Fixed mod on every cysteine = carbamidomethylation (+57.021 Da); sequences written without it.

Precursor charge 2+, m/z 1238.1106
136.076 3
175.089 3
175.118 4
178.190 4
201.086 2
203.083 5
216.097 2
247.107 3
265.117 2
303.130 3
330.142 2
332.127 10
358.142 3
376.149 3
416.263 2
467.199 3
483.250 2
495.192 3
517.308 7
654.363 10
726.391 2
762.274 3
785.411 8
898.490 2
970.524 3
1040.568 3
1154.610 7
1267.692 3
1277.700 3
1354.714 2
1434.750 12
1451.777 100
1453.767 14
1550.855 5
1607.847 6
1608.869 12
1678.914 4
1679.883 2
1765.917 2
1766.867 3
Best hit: MAEYTNSAGVPSLNAALMHTLQR [99%]
Mods: none | Molecular formula: C105H171N31O34S2 | Theoretical neutral mass: 2474.2046 Da | Matched intensity: 80% | Backbone bonds with an ion: 18 of 22 | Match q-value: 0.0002 | Residues whose order the peaks leave open: M1-A2, T5-N6, L21-Q22
Explained peaks:
1451.777 y13+
1434.750 y13-NH3+
332.127 b3+
654.363 y5+
785.411 y6+
1154.610 y10+
517.308 y4+
1607.847 y15+
1550.855 y14+
203.083 b2+
175.118 y1+
1678.914 y16+
136.076 Y immonium
175.089 a2+
247.107 int. YT-H2O
495.192 b4+
1040.568 y9+
1267.692 y11+
303.130 int. TNS
216.097 int. TN
265.117 int. YT
1765.917 y17+
726.391 y13++
201.086 int. AE
898.490 y7+
330.142 int. NSAG
416.263 y3+
1354.714 y12+

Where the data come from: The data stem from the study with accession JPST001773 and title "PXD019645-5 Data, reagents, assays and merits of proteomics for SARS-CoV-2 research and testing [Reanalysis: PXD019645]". The peptides result from digestion with trypsin. The instrument was Orbitrap Fusion Lumos.